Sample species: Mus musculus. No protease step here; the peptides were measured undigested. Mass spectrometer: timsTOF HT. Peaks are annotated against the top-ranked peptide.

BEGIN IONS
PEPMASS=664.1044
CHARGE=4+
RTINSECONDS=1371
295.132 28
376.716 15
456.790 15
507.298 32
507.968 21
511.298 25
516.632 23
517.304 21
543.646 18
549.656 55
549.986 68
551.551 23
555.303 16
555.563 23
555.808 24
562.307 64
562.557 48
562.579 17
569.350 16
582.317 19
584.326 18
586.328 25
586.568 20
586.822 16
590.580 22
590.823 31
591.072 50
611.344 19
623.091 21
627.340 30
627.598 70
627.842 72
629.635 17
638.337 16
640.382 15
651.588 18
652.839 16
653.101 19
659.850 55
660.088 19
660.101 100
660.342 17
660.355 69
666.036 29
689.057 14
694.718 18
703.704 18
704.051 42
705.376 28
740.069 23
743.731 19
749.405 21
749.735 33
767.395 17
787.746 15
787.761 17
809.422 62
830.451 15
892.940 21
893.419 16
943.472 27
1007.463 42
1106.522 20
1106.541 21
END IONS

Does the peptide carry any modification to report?
The answer is no.

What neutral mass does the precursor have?
2652.388 Da, found by subtracting 1.00728 from the m/z and multiplying the difference by 4.

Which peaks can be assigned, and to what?
y2+ 295.132 | b14+++ 516.632 | b15+++ 549.656 | b15+++ isotope 549.986 | b5+ 569.350 | b17+++ 611.344 | b6+ 640.382 | parent-NH3++++ 659.850 | parent-NH3++++ isotope 660.101 | parent-NH3++++ 2nd isotope 660.355 | b19+++ 703.704 | b20+++ 749.405 | b20+++ isotope 749.735 | y21+++ 809.422 | y15++ 892.940 | y7+ 893.419 | y16++ 943.472 | y8+ 1007.463 | y9+ 1106.522

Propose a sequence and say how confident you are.
1. NIKNVAKTANKDHLVNAYNHLFE: secure

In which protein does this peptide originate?
Peptidyl-prolyl cis-trans isomerase FKBP3 (Fkbp3, Q62446), residues 46 to 68.

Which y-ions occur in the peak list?
y2, y7, y8, y9, y15, y16 and y21.